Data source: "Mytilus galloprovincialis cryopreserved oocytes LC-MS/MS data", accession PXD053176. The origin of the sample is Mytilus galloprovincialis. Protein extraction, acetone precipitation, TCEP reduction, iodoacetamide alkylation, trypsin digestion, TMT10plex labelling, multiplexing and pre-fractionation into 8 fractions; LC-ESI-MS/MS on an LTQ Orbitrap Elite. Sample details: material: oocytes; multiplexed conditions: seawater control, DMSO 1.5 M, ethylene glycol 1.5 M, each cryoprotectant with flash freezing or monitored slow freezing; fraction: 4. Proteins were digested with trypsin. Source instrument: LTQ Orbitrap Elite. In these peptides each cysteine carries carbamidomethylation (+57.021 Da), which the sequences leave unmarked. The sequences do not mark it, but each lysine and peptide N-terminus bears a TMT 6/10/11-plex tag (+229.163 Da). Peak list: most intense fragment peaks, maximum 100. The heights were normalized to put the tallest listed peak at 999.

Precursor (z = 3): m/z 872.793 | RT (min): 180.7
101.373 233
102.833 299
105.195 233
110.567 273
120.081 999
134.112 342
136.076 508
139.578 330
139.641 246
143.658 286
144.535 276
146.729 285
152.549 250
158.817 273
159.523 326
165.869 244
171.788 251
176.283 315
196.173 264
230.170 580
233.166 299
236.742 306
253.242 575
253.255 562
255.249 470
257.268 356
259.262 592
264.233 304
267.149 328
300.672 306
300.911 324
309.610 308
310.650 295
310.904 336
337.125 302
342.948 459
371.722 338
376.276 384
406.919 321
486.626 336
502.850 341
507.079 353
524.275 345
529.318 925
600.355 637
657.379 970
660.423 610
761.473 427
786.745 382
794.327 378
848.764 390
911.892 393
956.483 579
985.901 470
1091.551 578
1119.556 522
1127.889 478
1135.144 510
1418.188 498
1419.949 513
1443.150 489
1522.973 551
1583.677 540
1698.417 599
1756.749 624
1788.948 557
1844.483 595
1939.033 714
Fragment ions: 376.276 = y1; 660.423 = y4; 761.473 = y5; 529.318 = b3; 600.355 = b4; 657.379 = b5; 956.483 = b8; 1119.556 = b9; 1091.551 = a9; 120.081 = imm(F); 136.076 = imm(Y); 230.170 = cleaved tag
Likeliest peptide: ALN[Deamidated]AGPSDYFFIDDVTGQVK
Certainty: 85%
PTMs: deamidation on N3; Bond coverage: 8 of 19; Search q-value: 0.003; Protein: Protocadherin Fat 4 (MGAL_10B040811, A0A8B6CNR6); Residues: 226-245; Species: Mytilus galloprovincialis